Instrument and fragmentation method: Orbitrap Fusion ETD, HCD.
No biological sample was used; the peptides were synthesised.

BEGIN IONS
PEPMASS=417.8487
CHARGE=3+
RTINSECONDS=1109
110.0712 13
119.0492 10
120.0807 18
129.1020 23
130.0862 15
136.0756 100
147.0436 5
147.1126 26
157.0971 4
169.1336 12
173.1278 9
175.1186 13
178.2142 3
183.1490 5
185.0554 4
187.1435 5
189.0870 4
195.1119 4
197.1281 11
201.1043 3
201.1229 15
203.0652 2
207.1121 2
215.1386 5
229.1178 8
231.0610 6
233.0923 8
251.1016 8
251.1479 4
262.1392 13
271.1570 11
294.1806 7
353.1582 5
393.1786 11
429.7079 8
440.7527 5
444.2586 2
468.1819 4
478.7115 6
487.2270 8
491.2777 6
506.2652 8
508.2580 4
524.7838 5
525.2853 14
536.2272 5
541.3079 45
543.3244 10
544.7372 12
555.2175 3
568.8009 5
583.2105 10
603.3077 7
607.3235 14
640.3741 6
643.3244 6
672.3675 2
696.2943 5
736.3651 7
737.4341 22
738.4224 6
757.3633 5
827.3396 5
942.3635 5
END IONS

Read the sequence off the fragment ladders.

The precursor has m/z 417.8487 and charge 3+, which gives a neutral mass of 1250.524 Da.

y ions: C-terminus first, starting mass water plus a proton (19.018):
y1 147.1126: +128.0948 = K
y2 262.1392: +115.0266 = D
y3 393.1786: +131.0394 = M
y4 506.2652: +113.0866 = L/I
y5 643.3244: +137.0592 = H
y6 757.3633: +114.0389 = N
Whole peptide (MH+) minus the last y ion: 494.17 = residues left unassigned

Together the steps give <494.17>NHLMDK, with each open stretch written as its mass. L stands for leucine or isoleucine, which have the same mass.

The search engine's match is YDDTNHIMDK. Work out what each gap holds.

The gap of 494.17 is YDDT, calculated 494.165.
Its calculated mass is 1250.524 Da, and the precursor gives 1250.524.

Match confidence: 99%
Peak annotations: 147.1126 y1 +K, 262.1392 y2 +D, 393.1786 y3 +M, 506.2652 y4 +I, 643.3244 y5 +H, 757.3633 y6 +N, 429.7079 y7^2+ +T, 487.2270 y8^2+ +D, 544.7372 y9^2+ +D, 129.1020 y1-H2O, 130.0862 y1-NH3, 478.7115 y8-NH3^2+, 536.2272 y9-NH3^2+, 251.1016 a2, 353.1582 internal TNH, 468.1819 internal DTNH, 110.0712 imm(H), 136.0756 imm(Y)